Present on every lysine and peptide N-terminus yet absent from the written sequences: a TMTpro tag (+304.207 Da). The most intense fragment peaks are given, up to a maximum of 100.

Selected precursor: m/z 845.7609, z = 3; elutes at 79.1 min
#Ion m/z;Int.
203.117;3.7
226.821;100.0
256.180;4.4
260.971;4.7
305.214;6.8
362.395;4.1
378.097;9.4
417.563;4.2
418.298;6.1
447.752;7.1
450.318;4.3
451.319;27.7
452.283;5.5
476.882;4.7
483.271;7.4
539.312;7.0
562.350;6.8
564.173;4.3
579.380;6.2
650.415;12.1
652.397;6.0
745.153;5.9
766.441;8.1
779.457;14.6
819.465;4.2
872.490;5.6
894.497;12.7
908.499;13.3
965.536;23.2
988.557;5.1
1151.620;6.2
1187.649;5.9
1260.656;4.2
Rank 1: FSINQAWDM(+15.99)DVEEAQK, confident
Monoisotopic mass: 2534.2608 Da
Precursor error: +0.0 ppm
Bond coverage: 12 of 15
Source protein: Uncharacterized protein (Bd1852, Q6MLZ9)
Species: Bdellovibrio bacteriovorus
Neutral mass: 2534.261 Da
Order not fixed by the main ion series: D8-V11
Identified fragments: 305.214: intact tag; 378.097: internal DM(+15.99)D; 451.319: y1; 452.283: b1; 539.312: b2; 562.350: y2-NH3; 564.173: internal WDM(+15.99)D; 579.380: y2; 650.415: y3; 652.397: b3; 766.441: b4; 779.457: y4; 894.497: b5; 908.499: y5; 965.536: b6; 1151.620: b7

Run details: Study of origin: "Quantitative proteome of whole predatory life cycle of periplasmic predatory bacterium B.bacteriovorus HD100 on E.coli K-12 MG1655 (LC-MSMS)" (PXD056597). The sample originates from Bdellovibrio bacteriovorus HD100. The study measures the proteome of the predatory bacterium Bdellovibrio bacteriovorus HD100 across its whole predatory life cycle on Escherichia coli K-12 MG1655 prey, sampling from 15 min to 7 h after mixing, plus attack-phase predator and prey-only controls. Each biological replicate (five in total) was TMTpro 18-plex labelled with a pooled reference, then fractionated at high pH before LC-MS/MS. The proteins were cleaved with trypsin. For these measurements the instrument was Orbitrap Fusion Lumos.